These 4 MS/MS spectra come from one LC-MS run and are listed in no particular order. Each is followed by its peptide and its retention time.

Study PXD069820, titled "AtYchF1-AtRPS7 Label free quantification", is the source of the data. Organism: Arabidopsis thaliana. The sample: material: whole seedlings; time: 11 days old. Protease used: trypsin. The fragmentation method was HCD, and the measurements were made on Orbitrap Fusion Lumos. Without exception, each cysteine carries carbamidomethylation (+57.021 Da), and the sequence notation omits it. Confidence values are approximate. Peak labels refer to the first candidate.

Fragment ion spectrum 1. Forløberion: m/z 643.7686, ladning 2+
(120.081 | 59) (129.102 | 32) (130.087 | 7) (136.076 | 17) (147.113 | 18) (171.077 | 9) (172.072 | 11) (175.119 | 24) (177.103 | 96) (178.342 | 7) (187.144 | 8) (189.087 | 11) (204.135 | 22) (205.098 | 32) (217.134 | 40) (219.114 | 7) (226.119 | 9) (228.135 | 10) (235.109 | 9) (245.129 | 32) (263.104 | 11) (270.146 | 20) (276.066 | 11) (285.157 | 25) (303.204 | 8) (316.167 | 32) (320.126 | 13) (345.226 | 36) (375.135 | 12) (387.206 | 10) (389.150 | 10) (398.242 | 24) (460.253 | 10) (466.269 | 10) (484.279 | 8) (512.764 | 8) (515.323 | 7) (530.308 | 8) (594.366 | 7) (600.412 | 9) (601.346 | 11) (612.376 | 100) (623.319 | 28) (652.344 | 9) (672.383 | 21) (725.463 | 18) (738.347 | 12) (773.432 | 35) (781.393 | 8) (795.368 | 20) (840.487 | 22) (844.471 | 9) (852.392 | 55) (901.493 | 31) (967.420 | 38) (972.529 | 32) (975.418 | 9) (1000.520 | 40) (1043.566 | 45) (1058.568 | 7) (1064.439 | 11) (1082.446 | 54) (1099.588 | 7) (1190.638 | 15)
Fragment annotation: 175.119 = y1, 345.226 = y3, 460.253 = y4, 623.319 = y5, 738.347 = y6, 795.368 = y7, 852.392 = y8, 967.420 = y9, 1082.446 = y10, 205.098 = b2, 320.126 = b3, 1064.439 = y10-H2O, 177.103 = a2, 120.081 = immonium F, 136.076 = immonium Y
Candidates, best first:
#1 GFDDGGDYDGIR, 99%
Probable second peptide in the scan: STVCDIPPTGLK, 2+, precursor 644.33. Ions: 147.113 = y1, 189.087 = b2, 515.323 = y5, 612.376 = y6, 725.463 = y7, 840.487 = y8, 1000.520 = y9, 1099.588 = y10
RT (min): 28.3

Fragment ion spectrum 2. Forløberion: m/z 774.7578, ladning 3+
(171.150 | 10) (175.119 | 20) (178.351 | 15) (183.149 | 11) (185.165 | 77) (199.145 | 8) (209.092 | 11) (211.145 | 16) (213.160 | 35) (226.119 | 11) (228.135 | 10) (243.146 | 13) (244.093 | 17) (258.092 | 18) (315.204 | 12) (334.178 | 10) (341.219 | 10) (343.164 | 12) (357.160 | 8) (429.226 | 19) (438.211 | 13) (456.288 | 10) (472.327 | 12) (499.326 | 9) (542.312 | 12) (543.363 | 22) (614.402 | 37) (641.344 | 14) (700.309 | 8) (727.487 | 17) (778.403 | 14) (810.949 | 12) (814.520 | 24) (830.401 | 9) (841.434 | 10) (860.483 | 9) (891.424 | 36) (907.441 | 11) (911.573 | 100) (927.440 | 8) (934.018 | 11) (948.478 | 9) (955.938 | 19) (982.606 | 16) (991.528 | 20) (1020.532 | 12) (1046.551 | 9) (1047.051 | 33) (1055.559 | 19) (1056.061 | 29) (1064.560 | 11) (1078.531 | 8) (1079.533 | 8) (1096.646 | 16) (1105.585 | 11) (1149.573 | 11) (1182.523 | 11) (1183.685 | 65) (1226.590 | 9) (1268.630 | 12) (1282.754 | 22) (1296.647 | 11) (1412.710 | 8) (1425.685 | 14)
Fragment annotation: 175.119 = y1, 472.327 = y4, 543.363 = y5, 614.402 = y6, 727.487 = y7, 814.520 = y8, 911.573 = y9, 456.288 = y9^2, 982.606 = y10, 1096.646 = y11, 1183.685 = y12, 1282.754 = y13, 810.949 = y16^2, 860.483 = y17^2, 934.018 = y18^2, 991.528 = y19^2, 1055.559 = y20^2, 213.160 = b2, 341.219 = b3, 1046.551 = y20-H2O^2, 1047.051 = y20-NH3^2, 185.165 = a2, 228.135 = int. VQ, 244.093 = int. QD, 334.178 = int. FVS, 343.164 = int. VQD, 438.211 = int. VSNH, 1056.061 = y20^2 isotope
Candidates, best first:
#1 IVQDFVSNHVSNAPSLAAALIR, 99%
Probable second peptide in the scan: NKWIPCVEFELEHGFVYR, 3+, precursor 775.05. Ions: 243.146 = b2, 429.226 = b3, 542.312 = b4, 641.344 = y5, 778.403 = y6, 907.441 = y7, 1020.532 = y8, 1149.573 = y9, 1296.647 = y10, 1425.685 = y11
RT (min): 54.8

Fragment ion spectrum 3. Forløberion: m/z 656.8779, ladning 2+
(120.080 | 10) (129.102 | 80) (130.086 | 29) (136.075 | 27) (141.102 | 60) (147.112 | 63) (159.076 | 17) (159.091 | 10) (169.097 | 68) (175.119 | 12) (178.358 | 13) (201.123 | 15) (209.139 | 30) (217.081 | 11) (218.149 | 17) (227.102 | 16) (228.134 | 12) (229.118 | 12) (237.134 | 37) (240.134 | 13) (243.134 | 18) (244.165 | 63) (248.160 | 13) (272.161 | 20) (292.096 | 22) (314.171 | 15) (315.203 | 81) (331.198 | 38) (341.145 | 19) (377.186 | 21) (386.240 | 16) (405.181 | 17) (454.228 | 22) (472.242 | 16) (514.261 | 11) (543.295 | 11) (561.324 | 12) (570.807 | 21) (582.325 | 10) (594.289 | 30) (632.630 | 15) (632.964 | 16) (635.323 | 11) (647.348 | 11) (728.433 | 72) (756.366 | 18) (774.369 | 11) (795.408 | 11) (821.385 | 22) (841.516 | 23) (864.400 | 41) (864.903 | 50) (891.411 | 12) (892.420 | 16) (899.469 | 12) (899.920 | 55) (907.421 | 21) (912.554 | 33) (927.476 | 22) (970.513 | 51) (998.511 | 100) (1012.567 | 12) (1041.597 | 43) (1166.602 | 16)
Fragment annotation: 147.112 = y1, 728.433 = y6, 841.516 = y7, 912.554 = y8, 1041.597 = y9, 159.076 = b2, 272.161 = b3, 472.242 = b5, 129.102 = y1-H2O, 130.086 = y1-NH3, 454.228 = b5-H2O, 244.165 = a3, 314.171 = int. AIE, 341.145 = int. PEN, 582.325 = int. PENLK
Candidates, best first:
#1 SAIEALPENLKK, 99%
RT (min): 24.8

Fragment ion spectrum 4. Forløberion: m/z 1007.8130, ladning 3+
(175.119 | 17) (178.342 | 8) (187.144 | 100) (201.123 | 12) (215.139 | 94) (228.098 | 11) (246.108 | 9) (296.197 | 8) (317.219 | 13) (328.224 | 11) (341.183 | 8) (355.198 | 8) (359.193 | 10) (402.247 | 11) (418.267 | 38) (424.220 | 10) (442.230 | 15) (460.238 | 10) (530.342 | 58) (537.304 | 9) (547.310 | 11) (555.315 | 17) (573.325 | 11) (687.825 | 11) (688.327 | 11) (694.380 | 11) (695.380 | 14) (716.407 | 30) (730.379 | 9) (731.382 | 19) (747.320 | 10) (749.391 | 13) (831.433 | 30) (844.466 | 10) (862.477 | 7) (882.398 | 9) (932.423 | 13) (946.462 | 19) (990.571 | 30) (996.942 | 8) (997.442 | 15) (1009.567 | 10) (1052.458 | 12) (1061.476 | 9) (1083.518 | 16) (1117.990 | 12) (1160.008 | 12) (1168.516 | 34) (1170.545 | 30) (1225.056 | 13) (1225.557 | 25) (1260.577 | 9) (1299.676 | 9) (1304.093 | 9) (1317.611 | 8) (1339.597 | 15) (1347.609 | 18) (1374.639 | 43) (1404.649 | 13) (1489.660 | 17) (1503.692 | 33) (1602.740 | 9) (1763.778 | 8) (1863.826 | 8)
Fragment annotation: 175.119 = y1, 402.247 = y3, 530.342 = y4, 716.407 = y6, 831.433 = y7, 946.462 = y8, 1083.518 = y9, 1170.545 = y10, 1317.611 = y11, 1374.639 = y12, 687.825 = y12^2, 1489.660 = y13, 1602.740 = y14, 1863.826 = y16, 932.423 = y16^2, 996.942 = y17^2, 1117.990 = y19^2, 1168.516 = y20^2, 1225.056 = y21^2, 1260.577 = y22^2, 1304.093 = y23^2, 1347.609 = y24^2, 215.139 = b2, 328.224 = b3, 573.325 = b6, 1052.458 = y18-NH3^2, 1160.008 = y20-NH3^2, 555.315 = b6-H2O, 187.144 = a2, 201.123 = int. IS, 228.098 = int. SSA-H2O, 246.108 = int. SSA, 359.193 = int. ISSA, 688.327 = y12^2 isotope, 997.442 = y17^2 isotope, 1225.557 = y21^2 isotope
Candidates, best first:
#1 TLISSAITNQETCLDGFSHDDADKQVR, 99%
RT (min): 42.5